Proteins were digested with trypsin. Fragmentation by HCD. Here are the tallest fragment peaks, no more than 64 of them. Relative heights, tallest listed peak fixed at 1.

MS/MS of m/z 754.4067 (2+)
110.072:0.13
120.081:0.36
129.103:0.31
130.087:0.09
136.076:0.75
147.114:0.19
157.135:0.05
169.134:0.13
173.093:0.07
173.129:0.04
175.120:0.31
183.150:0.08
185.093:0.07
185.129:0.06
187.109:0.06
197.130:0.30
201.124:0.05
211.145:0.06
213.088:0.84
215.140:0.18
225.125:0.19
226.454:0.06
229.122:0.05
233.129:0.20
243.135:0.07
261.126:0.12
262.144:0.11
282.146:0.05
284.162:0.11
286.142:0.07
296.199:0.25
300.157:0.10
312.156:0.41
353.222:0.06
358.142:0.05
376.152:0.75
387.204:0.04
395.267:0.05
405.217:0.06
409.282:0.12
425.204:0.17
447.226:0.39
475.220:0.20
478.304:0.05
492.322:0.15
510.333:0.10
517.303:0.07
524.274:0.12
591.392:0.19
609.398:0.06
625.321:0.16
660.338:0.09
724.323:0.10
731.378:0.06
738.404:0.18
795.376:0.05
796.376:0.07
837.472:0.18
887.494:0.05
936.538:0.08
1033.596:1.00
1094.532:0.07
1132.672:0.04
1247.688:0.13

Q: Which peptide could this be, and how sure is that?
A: YPN(+0.98)VPVVLTVYDK 0.99

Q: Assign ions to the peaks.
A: 129.103 is y1-H2O; 130.087 is y1-NH3; 136.076 is immonium Y; 147.114 is y1; 169.134 is internal VP-CO; 173.129 is internal TV-CO; 185.093 is internal PN(+0.98)-CO; 197.130 is internal VP; 201.124 is internal TV; 213.088 is internal PN(+0.98); 215.140 is internal LT; 233.129 is a2; 261.126 is b2; 262.144 is y2; 296.199 is internal VPV; 312.156 is internal PN(+0.98)V; 358.142 is b3-H2O; 376.152 is b3; 395.267 is internal VPVV; 409.282 is internal PVVL; 425.204 is y3; 447.226 is a4; 475.220 is b4; 510.333 is internal PVVLT; 517.303 is y9²⁺; 524.274 is y4; 609.398 is internal PVVLTV; 625.321 is y5; 738.404 is y6; 837.472 is y7; 936.538 is y8; 1033.596 is y9; 1132.672 is y10; 1247.688 is y11

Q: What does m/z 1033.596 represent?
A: The peak at m/z 1033.596 belongs to y9, i.e. the last 9 residues (PVVLTVYDK), charge 1+.